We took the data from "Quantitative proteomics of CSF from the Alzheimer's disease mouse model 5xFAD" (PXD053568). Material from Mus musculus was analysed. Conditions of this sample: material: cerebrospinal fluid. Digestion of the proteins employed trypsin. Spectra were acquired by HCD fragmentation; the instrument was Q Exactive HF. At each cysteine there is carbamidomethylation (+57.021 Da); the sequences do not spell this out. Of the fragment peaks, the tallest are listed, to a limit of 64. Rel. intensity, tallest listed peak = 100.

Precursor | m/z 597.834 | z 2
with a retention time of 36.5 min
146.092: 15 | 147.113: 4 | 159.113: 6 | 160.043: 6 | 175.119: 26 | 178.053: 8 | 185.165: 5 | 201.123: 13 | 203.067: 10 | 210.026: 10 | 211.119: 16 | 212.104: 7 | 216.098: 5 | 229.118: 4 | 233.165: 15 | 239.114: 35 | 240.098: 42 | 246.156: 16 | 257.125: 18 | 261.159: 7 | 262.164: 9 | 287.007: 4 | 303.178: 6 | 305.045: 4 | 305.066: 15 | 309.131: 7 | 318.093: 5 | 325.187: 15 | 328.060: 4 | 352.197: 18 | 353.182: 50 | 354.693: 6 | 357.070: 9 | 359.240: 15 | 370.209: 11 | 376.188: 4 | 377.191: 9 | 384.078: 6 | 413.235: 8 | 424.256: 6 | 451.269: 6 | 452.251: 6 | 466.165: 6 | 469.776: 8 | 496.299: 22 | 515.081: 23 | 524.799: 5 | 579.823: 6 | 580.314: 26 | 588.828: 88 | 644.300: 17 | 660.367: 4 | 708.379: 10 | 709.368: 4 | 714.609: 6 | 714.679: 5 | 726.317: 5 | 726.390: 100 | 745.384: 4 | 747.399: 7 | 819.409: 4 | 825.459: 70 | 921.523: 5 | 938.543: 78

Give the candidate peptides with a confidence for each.
#1 QQLVETHLAR [very high, 99%]

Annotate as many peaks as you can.
ion	m/z
y6	726.390
parent-H2O^2+	588.828
y8	938.543
y7	825.459
b3-NH3	353.182
b2-NH3	240.098
b2-H2O	239.114
b5-H2O	580.314
y1	175.119
y4	496.299
b2	257.125
b3-H2O	352.197
y2	246.156
y3	359.240
internal VE-CO	201.123
b3	370.209
y6-H2O	708.379
y8^2+	469.776
y7^2+	413.235
y6-H2O^2+	354.693
b4-H2O	451.269
b4-NH3	452.251
y9-H2O^2+	524.799
y8-NH3	921.523
internal VE	229.118
y6-NH3	709.368

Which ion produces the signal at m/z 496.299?
That peak, m/z 496.299, is y4: the last 4 residues (HLAR), charge 1+.

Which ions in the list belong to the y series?
y1, y2, y3, y4, y6, y7 and y8.

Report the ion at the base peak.
m/z 726.390, ion y6, the last 6 residues (ETHLAR), charge 1+.

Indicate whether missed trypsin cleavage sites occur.
None present.